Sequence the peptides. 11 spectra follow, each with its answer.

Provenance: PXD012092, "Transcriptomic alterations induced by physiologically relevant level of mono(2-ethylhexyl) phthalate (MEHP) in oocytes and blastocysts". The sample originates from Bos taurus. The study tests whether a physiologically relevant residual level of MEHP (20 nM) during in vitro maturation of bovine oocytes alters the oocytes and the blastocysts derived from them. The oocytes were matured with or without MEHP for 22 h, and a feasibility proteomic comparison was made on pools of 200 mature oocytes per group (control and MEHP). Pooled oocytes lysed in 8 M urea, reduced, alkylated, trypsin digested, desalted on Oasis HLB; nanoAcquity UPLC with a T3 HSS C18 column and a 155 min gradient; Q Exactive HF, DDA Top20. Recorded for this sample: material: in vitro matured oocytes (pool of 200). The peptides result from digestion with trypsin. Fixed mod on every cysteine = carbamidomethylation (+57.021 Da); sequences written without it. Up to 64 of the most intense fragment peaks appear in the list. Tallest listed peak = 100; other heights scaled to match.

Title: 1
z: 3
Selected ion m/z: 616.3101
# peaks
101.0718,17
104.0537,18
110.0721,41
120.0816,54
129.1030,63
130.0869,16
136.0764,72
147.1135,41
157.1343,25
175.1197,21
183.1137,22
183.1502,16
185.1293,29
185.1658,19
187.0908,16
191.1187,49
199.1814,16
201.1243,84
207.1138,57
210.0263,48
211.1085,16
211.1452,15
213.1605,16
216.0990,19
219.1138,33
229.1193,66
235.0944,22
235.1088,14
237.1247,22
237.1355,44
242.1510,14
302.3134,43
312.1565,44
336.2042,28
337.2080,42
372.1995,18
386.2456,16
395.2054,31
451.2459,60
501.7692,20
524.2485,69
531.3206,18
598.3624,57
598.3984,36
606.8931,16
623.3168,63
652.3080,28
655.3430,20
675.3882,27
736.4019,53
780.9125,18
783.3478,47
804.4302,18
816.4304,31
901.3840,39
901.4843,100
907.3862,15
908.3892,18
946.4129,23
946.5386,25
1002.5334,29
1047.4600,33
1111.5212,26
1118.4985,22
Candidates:
#1 AYQSQHGEPLLVEYGR, probable, 90%
Peak assignments:
175.1197 → y1+
395.2054 → y3+
524.2485 → y4+
623.3168 → y5+
736.4019 → y6+
946.5386 → y8+
235.1088 → b2+
901.3840 → b8+
1111.5212 → b10+
207.1138 → a2+
101.0718 → imm Q
110.0721 → imm H
136.0764 → imm Y

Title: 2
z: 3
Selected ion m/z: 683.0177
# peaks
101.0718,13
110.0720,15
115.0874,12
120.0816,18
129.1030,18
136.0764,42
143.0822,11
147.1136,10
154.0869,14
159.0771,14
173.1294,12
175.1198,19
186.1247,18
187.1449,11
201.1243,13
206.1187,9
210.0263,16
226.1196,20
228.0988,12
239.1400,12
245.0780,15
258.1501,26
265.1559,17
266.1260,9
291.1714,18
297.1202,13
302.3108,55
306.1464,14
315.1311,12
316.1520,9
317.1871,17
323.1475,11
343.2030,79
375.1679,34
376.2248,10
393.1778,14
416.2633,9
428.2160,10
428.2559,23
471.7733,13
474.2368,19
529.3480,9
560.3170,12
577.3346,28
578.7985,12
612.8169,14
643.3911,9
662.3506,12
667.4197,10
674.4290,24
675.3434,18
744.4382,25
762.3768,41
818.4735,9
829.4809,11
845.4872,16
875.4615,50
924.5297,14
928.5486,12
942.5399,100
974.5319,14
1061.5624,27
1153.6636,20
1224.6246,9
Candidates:
#1 ASSSISIDESQPTTNIQIR, probable, 90%
Peak assignments:
175.1198 → y1+
416.2633 → y3+
529.3480 → y4+
643.3911 → y5+
744.4382 → y6+
845.4872 → y7+
942.5399 → y8+
471.7733 → y8++
159.0771 → b2+
924.5297 → y8-H2O+
228.0988 → b3-H2O+
315.1311 → b4-H2O+
428.2160 → b5-H2O+
316.1520 → internal SID
101.0718 → imm Q

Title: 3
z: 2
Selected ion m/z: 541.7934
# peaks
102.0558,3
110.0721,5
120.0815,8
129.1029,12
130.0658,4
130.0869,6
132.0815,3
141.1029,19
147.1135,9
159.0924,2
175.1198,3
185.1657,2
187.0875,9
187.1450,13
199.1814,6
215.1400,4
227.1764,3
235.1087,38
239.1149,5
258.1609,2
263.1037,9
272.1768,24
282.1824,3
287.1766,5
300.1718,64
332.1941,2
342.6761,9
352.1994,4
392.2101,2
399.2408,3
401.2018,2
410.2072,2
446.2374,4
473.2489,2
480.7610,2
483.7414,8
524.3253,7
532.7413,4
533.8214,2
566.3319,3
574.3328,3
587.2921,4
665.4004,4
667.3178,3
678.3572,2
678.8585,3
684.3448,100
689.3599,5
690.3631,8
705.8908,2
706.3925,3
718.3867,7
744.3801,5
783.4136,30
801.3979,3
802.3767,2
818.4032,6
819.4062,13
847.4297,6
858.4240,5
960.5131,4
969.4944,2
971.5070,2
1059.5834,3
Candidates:
#1 LWVPNSPNR, secure, 99%
Peak assignments:
175.1198 → y1+
473.2489 → y4+
587.2921 → y5+
684.3448 → y6+
342.6761 → y6++
783.4136 → y7+
392.2101 → y7++
969.4944 → y8+
300.1718 → b2+
399.2408 → b3+
667.3178 → y6-NH3+
272.1768 → a2+
159.0924 → imm W

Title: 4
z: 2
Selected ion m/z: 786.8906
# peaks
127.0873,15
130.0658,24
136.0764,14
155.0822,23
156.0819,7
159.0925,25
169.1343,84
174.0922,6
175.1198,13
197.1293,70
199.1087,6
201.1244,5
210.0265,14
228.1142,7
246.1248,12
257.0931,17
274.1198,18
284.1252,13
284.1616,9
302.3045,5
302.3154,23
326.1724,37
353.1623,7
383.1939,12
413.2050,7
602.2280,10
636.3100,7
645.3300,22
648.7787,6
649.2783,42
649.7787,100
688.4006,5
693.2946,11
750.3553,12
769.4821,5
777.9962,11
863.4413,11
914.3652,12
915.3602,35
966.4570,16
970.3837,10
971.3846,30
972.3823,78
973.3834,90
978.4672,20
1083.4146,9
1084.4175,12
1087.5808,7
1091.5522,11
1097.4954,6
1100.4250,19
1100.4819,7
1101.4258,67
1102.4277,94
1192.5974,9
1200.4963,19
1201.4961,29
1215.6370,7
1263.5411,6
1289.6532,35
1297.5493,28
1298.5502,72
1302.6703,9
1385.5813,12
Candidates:
#1 GPEPTLDLNGEQFR, probable, 90%
Peak assignments:
175.1198 → y1+
636.3100 → y5+
750.3553 → y6+
863.4413 → y7+
978.4672 → y8+
1091.5522 → y9+
1192.5974 → y10+
1289.6532 → y11+
645.3300 → y11++
155.0822 → b2+
284.1252 → b3+
127.0873 → a2+

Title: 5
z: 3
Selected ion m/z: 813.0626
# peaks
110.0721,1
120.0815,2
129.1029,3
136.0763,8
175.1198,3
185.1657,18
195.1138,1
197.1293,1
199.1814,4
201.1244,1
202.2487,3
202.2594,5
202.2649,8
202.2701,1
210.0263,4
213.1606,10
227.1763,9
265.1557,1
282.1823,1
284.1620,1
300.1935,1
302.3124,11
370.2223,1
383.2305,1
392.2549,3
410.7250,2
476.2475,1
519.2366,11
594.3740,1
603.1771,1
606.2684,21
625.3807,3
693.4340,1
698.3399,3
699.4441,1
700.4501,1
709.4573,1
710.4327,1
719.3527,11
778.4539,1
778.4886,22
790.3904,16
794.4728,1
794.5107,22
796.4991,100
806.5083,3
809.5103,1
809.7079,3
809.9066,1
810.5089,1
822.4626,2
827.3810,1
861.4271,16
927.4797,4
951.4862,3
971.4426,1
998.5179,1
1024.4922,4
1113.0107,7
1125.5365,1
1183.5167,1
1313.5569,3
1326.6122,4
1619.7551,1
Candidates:
#1 VLSTINTNHMSNTYAAISPCSR, secure, 99%
Peak assignments:
175.1198 → y1+
519.2366 → y4+
606.2684 → y5+
719.3527 → y6+
790.3904 → y7+
861.4271 → y8+
1024.4922 → y9+
1125.5365 → y10+
1326.6122 → y12+
1113.0107 → y20++
213.1606 → b2+
300.1935 → b3+
282.1823 → b3-H2O+
383.2305 → b4-H2O+
698.3399 → b13-H2O++
185.1657 → a2+
110.0721 → imm H
136.0763 → imm Y

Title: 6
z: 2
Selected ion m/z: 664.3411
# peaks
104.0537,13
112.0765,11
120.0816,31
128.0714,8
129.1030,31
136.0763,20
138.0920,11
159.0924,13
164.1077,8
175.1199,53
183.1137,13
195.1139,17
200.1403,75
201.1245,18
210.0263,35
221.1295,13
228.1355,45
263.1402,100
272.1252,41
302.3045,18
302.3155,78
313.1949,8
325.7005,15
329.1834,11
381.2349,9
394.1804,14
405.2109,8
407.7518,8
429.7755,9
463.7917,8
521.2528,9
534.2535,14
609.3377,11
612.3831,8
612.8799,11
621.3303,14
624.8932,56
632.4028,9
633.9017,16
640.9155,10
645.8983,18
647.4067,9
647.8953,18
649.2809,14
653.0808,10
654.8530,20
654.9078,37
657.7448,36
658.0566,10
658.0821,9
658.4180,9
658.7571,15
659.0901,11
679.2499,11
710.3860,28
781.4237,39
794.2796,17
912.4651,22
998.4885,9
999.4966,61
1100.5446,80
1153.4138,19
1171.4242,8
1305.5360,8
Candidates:
#1 NLTSMATTYLGR, secure, 99%
Peak assignments:
175.1199 → y1+
609.3377 → y5+
710.3860 → y6+
781.4237 → y7+
912.4651 → y8+
999.4966 → y9+
1100.5446 → y10+
228.1355 → b2+
329.1834 → b3+
200.1403 → a2+
104.0537 → imm M
136.0763 → imm Y

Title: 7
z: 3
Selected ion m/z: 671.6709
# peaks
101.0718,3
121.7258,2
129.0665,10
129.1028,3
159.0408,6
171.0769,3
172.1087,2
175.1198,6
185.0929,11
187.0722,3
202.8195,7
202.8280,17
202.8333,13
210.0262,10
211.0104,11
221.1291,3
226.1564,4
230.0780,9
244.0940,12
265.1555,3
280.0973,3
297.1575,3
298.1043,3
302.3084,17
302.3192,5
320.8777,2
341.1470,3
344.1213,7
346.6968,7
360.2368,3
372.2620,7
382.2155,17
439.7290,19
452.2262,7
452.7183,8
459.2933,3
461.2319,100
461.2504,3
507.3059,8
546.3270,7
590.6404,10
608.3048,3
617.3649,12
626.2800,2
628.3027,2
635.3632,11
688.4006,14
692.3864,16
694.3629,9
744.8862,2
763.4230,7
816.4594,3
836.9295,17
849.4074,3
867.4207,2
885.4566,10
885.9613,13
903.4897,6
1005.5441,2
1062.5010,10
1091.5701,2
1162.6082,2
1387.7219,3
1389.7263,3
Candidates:
#1 AGDPPSTPGAASTSQAASSPKK, secure, 99%
Peak assignments:
372.2620 → y3+
459.2933 → y4+
546.3270 → y5+
617.3649 → y6+
688.4006 → y7+
816.4594 → y8+
903.4897 → y9+
1091.5701 → y11+
1162.6082 → y12+
1387.7219 → y15+
694.3629 → y15++
744.8862 → y16++
836.9295 → y18++
885.4566 → y19++
590.6404 → y19+++
129.0665 → b2+
244.0940 → b3+
341.1470 → b4+
626.2800 → b7+
129.1028 → y1-H2O+
265.1555 → y5-NH3++
101.0718 → a2+
297.1575 → internal PGAA
885.9613 → y19++ 13C

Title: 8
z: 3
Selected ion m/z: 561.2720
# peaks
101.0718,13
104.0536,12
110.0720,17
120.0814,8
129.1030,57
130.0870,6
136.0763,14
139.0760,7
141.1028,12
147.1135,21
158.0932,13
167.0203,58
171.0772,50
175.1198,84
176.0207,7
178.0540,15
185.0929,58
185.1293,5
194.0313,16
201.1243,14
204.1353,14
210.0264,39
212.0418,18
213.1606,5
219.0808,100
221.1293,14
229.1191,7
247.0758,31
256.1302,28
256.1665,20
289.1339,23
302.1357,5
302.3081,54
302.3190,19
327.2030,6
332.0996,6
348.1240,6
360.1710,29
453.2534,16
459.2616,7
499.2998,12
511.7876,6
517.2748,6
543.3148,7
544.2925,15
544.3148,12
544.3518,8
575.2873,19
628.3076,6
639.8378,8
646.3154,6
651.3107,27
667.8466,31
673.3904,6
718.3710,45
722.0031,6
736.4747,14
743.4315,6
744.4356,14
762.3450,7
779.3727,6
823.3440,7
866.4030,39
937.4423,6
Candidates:
#1 DMTGKEDSYRGPAVR, probable, 90%
Peak assignments:
175.1198 → y1+
499.2998 → y5+
453.2534 → y8++
575.2873 → y10++
667.8466 → y12++
718.3710 → y13++
247.0758 → b2+
348.1240 → b3+
158.0932 → y1-NH3+
219.0808 → a2+
104.0536 → imm M
136.0763 → imm Y

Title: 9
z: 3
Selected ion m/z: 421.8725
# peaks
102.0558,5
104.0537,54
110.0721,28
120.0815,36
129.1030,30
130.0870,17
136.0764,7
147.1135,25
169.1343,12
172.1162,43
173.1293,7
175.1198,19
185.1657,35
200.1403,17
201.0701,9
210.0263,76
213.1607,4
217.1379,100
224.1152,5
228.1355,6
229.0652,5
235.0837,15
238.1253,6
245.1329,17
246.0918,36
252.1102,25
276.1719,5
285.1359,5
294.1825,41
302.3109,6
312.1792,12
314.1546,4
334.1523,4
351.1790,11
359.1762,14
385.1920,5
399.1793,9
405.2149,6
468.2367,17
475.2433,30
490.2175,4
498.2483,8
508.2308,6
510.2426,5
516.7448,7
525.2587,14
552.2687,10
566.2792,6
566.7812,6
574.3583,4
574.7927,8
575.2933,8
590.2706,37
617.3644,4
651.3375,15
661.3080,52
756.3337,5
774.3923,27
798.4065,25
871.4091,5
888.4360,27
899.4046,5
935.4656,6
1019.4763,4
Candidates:
#1 MIMNLADYHR, secure, 99%
Peak assignments:
175.1198 → y1+
312.1792 → y2+
475.2433 → y3+
238.1253 → y3++
590.2706 → y4+
661.3080 → y5+
774.3923 → y6+
888.4360 → y7+
1019.4763 → y8+
510.2426 → y8++
566.7812 → y9++
245.1329 → b2+
490.2175 → b4+
871.4091 → y7-NH3+
217.1379 → a2+
359.1762 → internal IMN
104.0537 → imm M
110.0721 → imm H
136.0764 → imm Y

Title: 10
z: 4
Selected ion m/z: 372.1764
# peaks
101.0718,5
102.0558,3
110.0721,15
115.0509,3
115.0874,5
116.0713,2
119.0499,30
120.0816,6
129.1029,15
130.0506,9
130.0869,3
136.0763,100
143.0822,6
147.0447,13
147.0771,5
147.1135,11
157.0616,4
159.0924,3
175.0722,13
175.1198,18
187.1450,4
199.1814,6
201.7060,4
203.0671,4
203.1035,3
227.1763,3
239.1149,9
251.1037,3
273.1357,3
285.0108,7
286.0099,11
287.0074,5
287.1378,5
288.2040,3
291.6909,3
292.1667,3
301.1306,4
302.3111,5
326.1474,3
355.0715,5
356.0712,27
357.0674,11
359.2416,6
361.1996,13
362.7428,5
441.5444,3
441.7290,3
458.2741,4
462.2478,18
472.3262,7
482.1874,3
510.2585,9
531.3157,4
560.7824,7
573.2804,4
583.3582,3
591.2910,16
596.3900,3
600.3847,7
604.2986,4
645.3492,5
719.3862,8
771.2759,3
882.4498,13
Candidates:
#1 YDSTHYKETWR, secure, 99%
Peak assignments:
175.1198 → y1+
361.1996 → y2+
462.2478 → y3+
591.2910 → y4+
719.3862 → y5+
882.4498 → y6+
441.7290 → y6++
510.2585 → y7++
560.7824 → y8++
604.2986 → y9++
441.5444 → y10+++
573.2804 → y4-H2O+
251.1037 → a2+
175.0722 → internal DS-CO
203.0671 → internal DS
239.1149 → internal TH
273.1357 → internal HY-CO
292.1667 → internal YK
301.1306 → internal HY
326.1474 → internal STH
102.0558 → imm E
110.0721 → imm H
136.0763 → imm Y
159.0924 → imm W

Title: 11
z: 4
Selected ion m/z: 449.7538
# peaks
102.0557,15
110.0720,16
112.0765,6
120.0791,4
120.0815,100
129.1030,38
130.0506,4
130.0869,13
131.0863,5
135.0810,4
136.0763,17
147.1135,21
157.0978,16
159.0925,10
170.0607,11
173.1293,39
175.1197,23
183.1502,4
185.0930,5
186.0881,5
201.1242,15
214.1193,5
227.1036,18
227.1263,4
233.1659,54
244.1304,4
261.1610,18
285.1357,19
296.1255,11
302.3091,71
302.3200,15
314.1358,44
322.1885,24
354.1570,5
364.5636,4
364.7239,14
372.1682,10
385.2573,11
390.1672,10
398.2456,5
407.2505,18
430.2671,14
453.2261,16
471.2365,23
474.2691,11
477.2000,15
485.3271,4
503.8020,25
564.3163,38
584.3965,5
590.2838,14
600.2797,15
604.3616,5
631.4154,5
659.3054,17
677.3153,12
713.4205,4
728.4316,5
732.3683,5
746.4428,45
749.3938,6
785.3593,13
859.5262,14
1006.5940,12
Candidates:
#1 SPEYLSLFIDDKLKK, secure, 98%
Peak assignments:
147.1135 → y1+
631.4154 → y5+
746.4428 → y6+
859.5262 → y7+
430.2671 → y7++
1006.5940 → y8+
503.8020 → y8++
185.0930 → b2+
314.1358 → b3+
477.2000 → b4+
590.2838 → b5+
677.3153 → b6+
129.1030 → y1-H2O+
130.0869 → y1-NH3+
728.4316 → y6-H2O+
364.7239 → y6-H2O++
296.1255 → b3-H2O+
659.3054 → b6-H2O+
157.0978 → a2+
390.1672 → internal PEY
102.0557 → imm E
120.0815 → imm F
136.0763 → imm Y